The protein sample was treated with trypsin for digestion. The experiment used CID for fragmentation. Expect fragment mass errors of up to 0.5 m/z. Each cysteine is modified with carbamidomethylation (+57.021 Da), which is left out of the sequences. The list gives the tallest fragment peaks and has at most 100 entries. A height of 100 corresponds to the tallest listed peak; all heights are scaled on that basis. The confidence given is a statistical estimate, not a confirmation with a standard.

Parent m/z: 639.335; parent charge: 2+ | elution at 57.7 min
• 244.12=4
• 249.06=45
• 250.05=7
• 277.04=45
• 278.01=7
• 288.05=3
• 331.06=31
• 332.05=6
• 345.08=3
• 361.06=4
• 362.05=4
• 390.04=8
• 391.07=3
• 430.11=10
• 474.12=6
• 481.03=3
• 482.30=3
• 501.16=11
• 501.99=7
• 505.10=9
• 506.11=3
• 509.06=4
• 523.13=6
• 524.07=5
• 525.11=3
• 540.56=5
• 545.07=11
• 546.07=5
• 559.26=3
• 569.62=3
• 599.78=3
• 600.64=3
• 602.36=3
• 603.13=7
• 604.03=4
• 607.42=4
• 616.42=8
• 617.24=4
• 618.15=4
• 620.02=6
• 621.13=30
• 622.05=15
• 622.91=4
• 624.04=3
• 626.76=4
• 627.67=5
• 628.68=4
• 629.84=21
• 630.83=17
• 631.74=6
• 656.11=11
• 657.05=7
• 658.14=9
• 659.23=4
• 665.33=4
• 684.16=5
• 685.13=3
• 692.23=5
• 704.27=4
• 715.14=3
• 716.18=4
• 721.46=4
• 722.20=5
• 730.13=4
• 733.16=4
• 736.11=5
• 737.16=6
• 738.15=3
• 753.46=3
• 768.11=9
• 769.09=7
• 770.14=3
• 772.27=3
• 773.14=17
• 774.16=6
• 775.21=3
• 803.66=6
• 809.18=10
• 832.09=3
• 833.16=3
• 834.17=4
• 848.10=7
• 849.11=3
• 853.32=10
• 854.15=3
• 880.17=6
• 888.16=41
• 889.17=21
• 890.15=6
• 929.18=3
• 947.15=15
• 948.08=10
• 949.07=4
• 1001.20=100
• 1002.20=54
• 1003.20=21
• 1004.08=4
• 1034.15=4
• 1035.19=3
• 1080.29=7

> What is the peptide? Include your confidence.
YLLDDIDVSPK
Assignment confidence: 0.99

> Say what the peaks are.
249.06 [a2] | 277.04 [b2] | 331.06 [y3] | 390.04 [b3] | 391.07 [b3 M+1] | 430.11 [y4] | 501.16 [y9^2+] | 505.10 [b4] | 506.11 [b4 M+1] | 545.07 [y5] | 546.07 [y5 M+1] | 620.02 [b5] | 658.14 [y6] | 659.23 [y6 M+1] | 715.14 [b6-18] | 733.16 [b6] | 773.14 [y7] | 774.16 [y7 M+1] | 848.10 [b7] | 849.11 [b7 M+1] | 888.16 [y8] | 889.17 [y8 M+1] | 929.18 [b8-18] | 947.15 [b8] | 948.08 [b8 M+1] | 1001.20 [y9] | 1002.20 [y9 M+1]

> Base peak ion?
You are looking at y9 at m/z 1001.20, which corresponds to the last 9 residues (LDDIDVSPK), charge 1+.

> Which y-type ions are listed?
y3, y4, y5, y6, y7, y8 and y9.

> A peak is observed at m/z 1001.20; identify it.
The ion y9 accounts for m/z 1001.20: the last 9 residues (LDDIDVSPK), charge 1+.

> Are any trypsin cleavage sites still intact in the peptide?
No, none.